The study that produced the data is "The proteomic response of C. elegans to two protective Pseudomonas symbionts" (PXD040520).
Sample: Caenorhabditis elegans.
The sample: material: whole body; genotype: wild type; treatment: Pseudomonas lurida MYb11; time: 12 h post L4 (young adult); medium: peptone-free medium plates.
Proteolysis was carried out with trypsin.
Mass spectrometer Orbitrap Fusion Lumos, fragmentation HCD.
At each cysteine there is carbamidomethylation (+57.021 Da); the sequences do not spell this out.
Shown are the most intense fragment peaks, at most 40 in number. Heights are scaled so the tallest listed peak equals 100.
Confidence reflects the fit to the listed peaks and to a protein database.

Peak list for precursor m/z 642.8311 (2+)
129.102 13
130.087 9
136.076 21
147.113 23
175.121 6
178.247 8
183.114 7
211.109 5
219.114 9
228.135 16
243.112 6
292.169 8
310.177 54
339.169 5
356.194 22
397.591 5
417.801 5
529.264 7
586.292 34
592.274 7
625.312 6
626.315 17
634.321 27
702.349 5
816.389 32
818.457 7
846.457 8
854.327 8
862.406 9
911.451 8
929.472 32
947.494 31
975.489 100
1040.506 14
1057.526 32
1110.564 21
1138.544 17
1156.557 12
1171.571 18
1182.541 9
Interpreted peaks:
147.113  y1+ +K
310.177  y2+ +Y
702.349  y6+
816.389  y7+ +N
929.472  y8+ +I
1057.526  y9+ +Q
529.264  y9++
1171.571  y10+ +N
586.292  y10++
228.135  b2+ +LN
356.194  b3+ +Q
975.489  b9+
1138.544  b10+ +Y
129.102  y1-H2O+
130.087  y1-NH3+
292.169  y2-H2O+
1040.506  y9-NH3+
211.109  b2-NH3+
339.169  b3-NH3+
947.494  a9+
1110.564  a10+
634.321  precursor-NH3++
243.112  int NQ
136.076  Y immonium
Possible peptides:
  LNQINAVAEYK plus a sodium ion in place of a proton (+21.982 Da), site not determined - 90%